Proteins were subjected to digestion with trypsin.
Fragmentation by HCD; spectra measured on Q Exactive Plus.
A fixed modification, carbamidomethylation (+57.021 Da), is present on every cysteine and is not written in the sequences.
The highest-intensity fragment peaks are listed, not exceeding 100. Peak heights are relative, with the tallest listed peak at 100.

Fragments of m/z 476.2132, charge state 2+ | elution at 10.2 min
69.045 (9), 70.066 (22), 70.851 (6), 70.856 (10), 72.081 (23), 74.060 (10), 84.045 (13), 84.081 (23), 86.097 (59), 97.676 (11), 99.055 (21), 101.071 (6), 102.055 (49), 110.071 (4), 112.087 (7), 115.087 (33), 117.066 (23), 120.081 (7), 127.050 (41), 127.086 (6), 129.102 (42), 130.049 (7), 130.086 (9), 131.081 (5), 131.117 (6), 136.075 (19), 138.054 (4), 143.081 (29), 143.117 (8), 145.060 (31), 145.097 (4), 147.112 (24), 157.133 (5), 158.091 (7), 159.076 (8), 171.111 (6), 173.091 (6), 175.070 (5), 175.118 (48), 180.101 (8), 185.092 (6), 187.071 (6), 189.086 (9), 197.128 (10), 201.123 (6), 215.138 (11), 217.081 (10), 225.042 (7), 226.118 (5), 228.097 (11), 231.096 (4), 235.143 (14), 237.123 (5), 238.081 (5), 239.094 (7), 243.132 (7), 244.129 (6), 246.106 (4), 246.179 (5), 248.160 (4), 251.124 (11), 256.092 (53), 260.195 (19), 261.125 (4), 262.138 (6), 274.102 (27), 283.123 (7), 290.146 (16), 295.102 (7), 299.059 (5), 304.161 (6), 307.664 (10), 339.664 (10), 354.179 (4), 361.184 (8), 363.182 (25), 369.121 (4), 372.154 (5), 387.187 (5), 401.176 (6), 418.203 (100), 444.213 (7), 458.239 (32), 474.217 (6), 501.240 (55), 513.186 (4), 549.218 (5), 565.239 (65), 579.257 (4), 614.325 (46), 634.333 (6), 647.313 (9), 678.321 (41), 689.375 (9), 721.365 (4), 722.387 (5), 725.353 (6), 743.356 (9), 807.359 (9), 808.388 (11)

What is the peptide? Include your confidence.
GSELM(ox)GGER (prob. 0.99)

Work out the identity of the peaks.
y4 418.203, y5 565.239, L/I immonium 86.097, y5-CH4SO 501.240, b3-H2O 256.092, E immonium 102.055, y1 175.118, y6-CH4SO 614.325, b2-H2O 127.050, y6 678.321, b2 145.060, b3 274.102, a2 117.066, E-H2O immonium 84.045, y5-CH4SO^2 251.124, y6^2 339.664, y6-CH4SO^2 307.664, y7 807.359, y3 361.184, y1-NH3 158.091, y5^2 283.123, R-NH3 immonium 112.087, precursor-CH4SO^2 444.213, y2 304.161, y4-NH3 401.176, b4 387.187, a3 246.106

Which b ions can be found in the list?
b2, b3 and b4.